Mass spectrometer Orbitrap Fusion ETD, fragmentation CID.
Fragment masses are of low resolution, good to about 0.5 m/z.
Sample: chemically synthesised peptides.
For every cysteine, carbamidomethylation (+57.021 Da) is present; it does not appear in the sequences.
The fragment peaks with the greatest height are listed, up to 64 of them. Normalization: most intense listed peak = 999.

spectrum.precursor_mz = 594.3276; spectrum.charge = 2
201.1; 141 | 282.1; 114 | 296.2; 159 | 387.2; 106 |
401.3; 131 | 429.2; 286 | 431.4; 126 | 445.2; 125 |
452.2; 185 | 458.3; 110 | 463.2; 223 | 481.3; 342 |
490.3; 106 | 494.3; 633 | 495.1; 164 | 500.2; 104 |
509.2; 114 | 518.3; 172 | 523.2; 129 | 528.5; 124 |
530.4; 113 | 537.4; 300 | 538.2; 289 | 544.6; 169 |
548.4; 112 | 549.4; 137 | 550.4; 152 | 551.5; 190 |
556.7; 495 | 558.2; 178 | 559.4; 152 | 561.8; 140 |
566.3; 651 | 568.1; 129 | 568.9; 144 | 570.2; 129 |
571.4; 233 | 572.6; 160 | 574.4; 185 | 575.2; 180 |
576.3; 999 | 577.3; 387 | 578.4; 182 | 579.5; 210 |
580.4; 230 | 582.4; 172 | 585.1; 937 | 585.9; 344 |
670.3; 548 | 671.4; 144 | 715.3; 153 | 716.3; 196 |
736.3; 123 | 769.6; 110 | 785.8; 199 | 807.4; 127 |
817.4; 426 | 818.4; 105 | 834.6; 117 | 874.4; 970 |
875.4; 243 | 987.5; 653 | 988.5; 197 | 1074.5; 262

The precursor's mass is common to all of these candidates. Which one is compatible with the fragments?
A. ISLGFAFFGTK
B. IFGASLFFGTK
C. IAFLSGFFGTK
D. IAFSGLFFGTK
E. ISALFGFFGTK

Answer: A, ISLGFAFFGTK.

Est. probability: 0.99
What each peak is: 452.2: y4; 670.3: y6; 817.4: y7; 874.4: y8; 987.5: y9; 494.3: y9(2+); 1074.5: y10; 201.1: b2; 518.3: b5; 736.3: b7; 296.2: b3-H2O; 500.2: b5-H2O; 490.3: a5; 585.1: precursor-H2O(2+); 671.4: y6 13C; 818.4: y7 13C; 875.4: y8 13C; 988.5: y9 13C